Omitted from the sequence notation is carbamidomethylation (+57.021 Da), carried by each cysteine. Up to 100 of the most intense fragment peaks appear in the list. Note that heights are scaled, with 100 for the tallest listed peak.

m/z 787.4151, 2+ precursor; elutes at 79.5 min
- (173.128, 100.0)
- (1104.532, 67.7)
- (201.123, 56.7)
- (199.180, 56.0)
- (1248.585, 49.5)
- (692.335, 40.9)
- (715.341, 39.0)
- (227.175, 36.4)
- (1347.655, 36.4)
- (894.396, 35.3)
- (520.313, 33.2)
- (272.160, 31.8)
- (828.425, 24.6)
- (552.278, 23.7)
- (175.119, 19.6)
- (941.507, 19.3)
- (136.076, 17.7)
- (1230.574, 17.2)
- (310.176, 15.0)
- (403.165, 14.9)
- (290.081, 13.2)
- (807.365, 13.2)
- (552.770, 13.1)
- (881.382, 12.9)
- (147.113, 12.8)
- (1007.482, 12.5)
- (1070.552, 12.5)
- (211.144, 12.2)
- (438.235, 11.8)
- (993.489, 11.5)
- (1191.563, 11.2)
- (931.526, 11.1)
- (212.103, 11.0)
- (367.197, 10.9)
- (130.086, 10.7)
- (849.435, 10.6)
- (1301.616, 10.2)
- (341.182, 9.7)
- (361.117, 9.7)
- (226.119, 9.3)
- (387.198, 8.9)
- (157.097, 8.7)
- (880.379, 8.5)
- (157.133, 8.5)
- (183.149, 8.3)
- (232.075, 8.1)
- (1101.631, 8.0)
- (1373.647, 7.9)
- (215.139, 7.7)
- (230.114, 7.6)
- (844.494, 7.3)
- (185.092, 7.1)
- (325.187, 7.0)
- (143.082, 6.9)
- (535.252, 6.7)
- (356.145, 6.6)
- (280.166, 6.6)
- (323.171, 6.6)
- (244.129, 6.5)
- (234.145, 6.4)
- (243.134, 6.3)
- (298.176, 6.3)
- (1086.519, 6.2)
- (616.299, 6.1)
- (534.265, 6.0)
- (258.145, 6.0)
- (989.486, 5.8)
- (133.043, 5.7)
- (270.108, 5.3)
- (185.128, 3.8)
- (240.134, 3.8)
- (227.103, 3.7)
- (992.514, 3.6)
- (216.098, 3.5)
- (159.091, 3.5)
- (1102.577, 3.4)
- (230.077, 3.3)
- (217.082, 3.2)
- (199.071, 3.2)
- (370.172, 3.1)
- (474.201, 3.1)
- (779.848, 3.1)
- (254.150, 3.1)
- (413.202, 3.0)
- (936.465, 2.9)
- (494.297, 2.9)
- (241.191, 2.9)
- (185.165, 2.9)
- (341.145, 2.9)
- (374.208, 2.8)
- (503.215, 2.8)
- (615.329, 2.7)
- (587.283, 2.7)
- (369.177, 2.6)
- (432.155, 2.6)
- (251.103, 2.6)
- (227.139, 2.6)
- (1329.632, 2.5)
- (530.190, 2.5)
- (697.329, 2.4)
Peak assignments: 175.119 y1, 199.180 a2, 226.119 VGS-H2O internal, 227.175 b2, 244.129 VGS internal, 280.166 SPL-H2O internal, 298.176 SPL internal, 341.182 VGSP internal, 370.172 y3-NH3, 387.198 y3, 413.202 PLSD internal, 534.265 y4, 552.770 y10^2, 587.283 y11-H2O^2, 692.335 y6, 807.365 y7, 894.396 y8, 1007.482 y9, 1086.519 y10-H2O, 1104.532 y10, 1191.563 y11, 1230.574 y12-H2O, 1248.585 y12, 1329.632 y13-H2O, 1347.655 y13
Putative peptide: LIVGSPLSDGTFPDR 0.99
Modifications: none | Chemical formula: C70H112N18O23 | Theoretical neutral mass: 1572.8148 Da | Mass error: +0.6 ppm | Intensity explained: 38% | Cleavages seen: 11 of 14 | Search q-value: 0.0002 | Protein match: leucine--tRNA ligase (KK1_004565, A0A151STX5) | Position in protein: 780-794 | Measured neutral mass: 1572.816 Da
Probable second peptide in the scan: SLAACELLYNAGYK/2 at m/z 786.89, with 147.113 y1, 201.123 b2, 272.160 b3, 310.176 y2, 367.197 y3, 438.235 y4, 552.278 y5, 715.341 y6, 828.425 y7, 941.507 y8, 1070.552 y9, 1301.616 y11

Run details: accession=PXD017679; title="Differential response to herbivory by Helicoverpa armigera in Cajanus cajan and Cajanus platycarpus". This one is from Cajanus cajan. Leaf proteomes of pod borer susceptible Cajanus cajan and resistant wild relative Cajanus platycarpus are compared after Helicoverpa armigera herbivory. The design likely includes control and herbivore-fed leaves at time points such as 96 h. Sample conditions: material: leaf. Proteolysis was carried out with trypsin. Note that the instrument was Q Exactive HF.